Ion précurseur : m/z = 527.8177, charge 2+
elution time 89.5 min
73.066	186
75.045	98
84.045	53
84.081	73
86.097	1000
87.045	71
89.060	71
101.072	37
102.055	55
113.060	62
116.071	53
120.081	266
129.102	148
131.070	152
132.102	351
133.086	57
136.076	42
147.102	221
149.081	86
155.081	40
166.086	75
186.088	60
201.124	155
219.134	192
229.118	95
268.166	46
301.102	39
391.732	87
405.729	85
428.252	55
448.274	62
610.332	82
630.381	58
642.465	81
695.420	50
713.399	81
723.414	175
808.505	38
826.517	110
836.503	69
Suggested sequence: VEKWLGPIL (confidence 75%); alternatively GPARDLLLSL (confidence 5%); alternatively VEWLKGPIL (confidence 5%)
Peaks accounted for (first sequence):
132.102,y1+
826.517,y7+
229.118,b2+
713.399,b6+
405.729,b7++
201.124,a2+
268.166,int LGP
84.045,immonium E-H2O
84.081,immonium K-NH3
86.097,immonium L/I
102.055,immonium E

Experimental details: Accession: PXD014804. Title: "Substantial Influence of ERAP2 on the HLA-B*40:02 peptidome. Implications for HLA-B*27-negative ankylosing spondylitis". Species of origin: Homo sapiens. Conditions of this sample: strain: HMy2.C1R transfected with HLA-B*40:02; material: B lymphoblastoid cells; extract: HLA class I-bound peptides (W6/32 immunoaffinity, acid elution). Sample preparation did not include digestion with a protease. Instrument used: Q Exactive. Fragmentation used: HCD.